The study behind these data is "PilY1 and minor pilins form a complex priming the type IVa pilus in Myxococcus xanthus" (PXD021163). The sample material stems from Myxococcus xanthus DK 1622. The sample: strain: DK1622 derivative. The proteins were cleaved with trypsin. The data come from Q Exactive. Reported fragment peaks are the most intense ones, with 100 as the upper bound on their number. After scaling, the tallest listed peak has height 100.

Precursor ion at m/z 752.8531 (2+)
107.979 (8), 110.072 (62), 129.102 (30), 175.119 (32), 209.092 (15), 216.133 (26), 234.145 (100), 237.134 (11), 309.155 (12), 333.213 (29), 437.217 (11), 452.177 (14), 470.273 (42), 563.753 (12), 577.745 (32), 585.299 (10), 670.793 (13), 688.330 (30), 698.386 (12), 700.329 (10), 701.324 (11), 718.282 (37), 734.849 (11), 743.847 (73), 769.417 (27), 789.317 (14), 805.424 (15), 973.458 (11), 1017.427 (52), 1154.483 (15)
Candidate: EPGADEHALDHVSK
How sure: 0.99
Modified residues: none | Theoretical neutral mass: 1503.6954 Da | Share of listed intensity explained: 84% | Backbone bonds with an ion: 7 of 13 | Residues whose order the peaks leave open: P2-H7, S13-K14
Peak identities: y2 = 234.145, p-H2O++ = 743.847, imm(H) = 110.072, b10-H2O = 1017.427, y4 = 470.273, b7-H2O = 718.282, b11-H2O++ = 577.745, y13++ = 688.330, y1-H2O = 129.102, y3 = 333.213, y7 = 769.417, y2-H2O = 216.133, b2-H2O = 209.092, b11-H2O = 1154.483, b5-H2O = 452.177, b8-H2O = 789.317, b13-H2O++ = 670.793, y6 = 698.386, HALD internal = 437.217, HV internal = 237.134, y5 = 585.299